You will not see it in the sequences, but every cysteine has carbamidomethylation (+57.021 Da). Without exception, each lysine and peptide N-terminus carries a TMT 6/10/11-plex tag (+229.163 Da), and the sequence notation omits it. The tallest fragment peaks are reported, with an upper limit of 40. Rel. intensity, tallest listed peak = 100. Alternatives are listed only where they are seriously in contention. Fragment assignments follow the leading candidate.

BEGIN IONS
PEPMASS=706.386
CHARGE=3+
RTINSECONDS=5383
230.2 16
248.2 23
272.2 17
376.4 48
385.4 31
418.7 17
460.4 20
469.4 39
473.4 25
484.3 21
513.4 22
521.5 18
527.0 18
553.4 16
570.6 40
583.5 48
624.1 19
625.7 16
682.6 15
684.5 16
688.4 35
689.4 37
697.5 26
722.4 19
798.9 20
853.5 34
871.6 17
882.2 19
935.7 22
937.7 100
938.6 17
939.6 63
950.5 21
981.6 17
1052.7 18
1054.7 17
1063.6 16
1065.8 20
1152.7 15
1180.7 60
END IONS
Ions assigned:
y2: 272.2
y3: 385.4
y9-18^2: 460.4
y9^2: 469.4
y4: 484.3
b8^2: 527.0
y5: 583.5
y6: 682.6
y9: 937.7
y9 M+1: 938.6
b7: 939.6
b8: 1052.7
y10: 1065.8
b9: 1180.7
Call: TSSM[Oxidation]TEGLQPASVVVLPR
Confidence: 0.99
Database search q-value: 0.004
Organism: Mus musculus
Precursor neutral mass: 2116.136 Da
Cleavage: one end was not made by the enzyme

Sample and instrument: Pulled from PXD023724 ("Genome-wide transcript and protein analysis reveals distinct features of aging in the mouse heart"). The sample under study is from Mus musculus. Sample conditions: strain: Diversity Outbred; material: heart; mixed in run: 10 mice of ages 6, 12 and 18 months, both sexes. Peptides were produced with trypsin as the protease. Run on Orbitrap Fusion, fragmented with CID. Fragment masses are of low resolution, good to about 0.5 m/z.